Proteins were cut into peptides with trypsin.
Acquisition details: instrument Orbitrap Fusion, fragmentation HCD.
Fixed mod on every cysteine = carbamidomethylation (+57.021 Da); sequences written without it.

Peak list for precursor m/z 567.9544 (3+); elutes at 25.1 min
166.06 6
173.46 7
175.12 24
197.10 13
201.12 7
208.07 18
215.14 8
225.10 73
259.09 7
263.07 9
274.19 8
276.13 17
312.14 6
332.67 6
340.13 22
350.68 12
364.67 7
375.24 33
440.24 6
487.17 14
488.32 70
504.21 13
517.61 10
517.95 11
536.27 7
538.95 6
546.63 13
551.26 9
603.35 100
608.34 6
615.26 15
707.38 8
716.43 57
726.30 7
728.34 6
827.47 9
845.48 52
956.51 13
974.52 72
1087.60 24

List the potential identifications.
1. SHDM[Oxidation]KIEELDLTVR - 99%

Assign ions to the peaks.
175.12 -> y1+; 274.19 -> y2+; 375.24 -> y3+; 488.32 -> y4+; 603.35 -> y5+; 716.43 -> y6+; 845.48 -> y7+; 974.52 -> y8+; 1087.60 -> y9+; 538.95 -> y13+++; 225.10 -> b2+; 340.13 -> b3+; 487.17 -> b4+; 615.26 -> b5+; 728.34 -> b6+; 364.67 -> b6++; 827.47 -> y7-H2O+; 956.51 -> y8-H2O+; 551.26 -> b5-CH4SO+; 197.10 -> a2+; 546.63 -> prec-CH4SO+++; 201.12 -> internal-TV; 215.14 -> internal-LT; 259.09 -> internal-EE; 263.07 -> internal-DM[Oxidation]